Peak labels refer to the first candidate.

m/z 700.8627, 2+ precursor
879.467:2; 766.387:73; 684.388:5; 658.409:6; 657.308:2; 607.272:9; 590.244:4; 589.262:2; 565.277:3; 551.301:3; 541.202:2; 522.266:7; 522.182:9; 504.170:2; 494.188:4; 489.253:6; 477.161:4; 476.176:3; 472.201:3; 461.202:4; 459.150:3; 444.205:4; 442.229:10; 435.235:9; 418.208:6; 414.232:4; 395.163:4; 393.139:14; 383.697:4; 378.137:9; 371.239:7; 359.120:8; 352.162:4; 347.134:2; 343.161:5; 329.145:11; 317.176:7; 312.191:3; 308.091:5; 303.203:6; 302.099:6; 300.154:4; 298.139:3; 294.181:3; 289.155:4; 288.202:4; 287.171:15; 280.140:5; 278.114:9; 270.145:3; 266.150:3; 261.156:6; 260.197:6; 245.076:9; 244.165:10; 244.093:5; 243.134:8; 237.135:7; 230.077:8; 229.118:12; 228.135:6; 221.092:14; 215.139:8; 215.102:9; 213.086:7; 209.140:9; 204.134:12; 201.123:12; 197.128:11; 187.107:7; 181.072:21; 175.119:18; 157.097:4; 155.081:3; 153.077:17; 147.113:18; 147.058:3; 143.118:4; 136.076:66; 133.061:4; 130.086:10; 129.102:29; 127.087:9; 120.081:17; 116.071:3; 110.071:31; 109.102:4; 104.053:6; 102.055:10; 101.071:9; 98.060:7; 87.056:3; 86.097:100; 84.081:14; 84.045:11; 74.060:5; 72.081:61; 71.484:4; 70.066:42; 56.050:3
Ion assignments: y1+ (147.113), y2+ (204.134), y3+ (303.203), b1+ (181.072), b2+ (280.140), b3+ (395.163), y1-H2O+ (129.102), y1-NH3+ (130.086), y2-NH3+ (187.107), a1+ (153.077), int VDQ (343.161), int VVDQ (442.229), immonium V (72.081), immonium Q-NH3 (84.045), immonium K-NH3 (84.081), immonium Q (101.071), immonium H (110.071), immonium Y (136.076)
Best candidate: [Carbamyl]-HVDYVVDQVVGK
Assignment confidence: weak
Not ruled out: none
Observed mass: 1399.711 Da

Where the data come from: The sample derives from Homo sapiens. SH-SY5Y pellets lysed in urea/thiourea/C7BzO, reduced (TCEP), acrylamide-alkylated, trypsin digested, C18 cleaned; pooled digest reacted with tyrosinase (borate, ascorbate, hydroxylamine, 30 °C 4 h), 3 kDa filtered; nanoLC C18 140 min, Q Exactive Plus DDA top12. Digestion protease: trypsin.